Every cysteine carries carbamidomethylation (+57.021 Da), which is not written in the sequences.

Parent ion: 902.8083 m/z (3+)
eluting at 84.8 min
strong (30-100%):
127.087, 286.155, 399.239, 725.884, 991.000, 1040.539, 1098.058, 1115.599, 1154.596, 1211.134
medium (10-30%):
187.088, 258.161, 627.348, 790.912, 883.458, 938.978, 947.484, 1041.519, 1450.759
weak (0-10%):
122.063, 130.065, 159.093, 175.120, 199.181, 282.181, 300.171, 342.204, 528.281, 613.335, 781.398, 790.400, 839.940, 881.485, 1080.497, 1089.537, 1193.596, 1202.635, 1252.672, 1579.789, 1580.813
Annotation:
m/z 159.093: imm(W)
m/z 175.120: y1
m/z 258.161: a2
m/z 286.155: b2
m/z 300.171: int WL
m/z 342.204: int LID
m/z 399.239: b3
m/z 528.281: int WLID
m/z 627.348: b5
m/z 725.884: y12^2
m/z 781.398: y13-18^2
m/z 790.400: y13^2
m/z 839.940: y14^2
m/z 881.485: y7
m/z 883.458: y15^2
m/z 938.978: y16-17^2
m/z 947.484: y16^2
m/z 991.000: y17^2
m/z 1040.539: y18^2
m/z 1089.537: y19-17^2
m/z 1098.058: y19^2
m/z 1115.599: y9
m/z 1154.596: y20^2
m/z 1202.635: y21-17^2
m/z 1211.134: y21^2
m/z 1252.672: y10
m/z 1450.759: y12
m/z 1579.789: y13
Peptide candidates:
  VWLIDVSQSVEPTHPHGLEFLFR (0.99)
Modified residues: none
Elemental formula: C127H188N32O34
Monoisotopic mass: 2705.3966 Da
Intensity explained: 86%
Bonds covered: 14 of 22
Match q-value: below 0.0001
Protein match: Serine/threonine-protein kinase RIO3 (Riok3, Q9DBU3)
Residues: 419-441
Taxon: Mus musculus
Residues whose order the peaks leave open: V1-W2, P12-T13, P15-H16, G17-F22

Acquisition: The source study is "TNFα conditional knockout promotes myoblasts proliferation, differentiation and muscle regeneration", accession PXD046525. Sample source (organism): Mus musculus. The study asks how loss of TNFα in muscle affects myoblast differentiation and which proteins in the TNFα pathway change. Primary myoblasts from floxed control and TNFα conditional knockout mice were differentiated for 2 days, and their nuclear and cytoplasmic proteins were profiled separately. The sample: material: primary myoblasts; genotype: floxed control (Tnf flox); time: 2 days differentiation; extract: cytoplasmic protein fraction. Proteins were digested with trypsin. The fragmentation method was HCD, and the measurements were made on Orbitrap Exploris 480.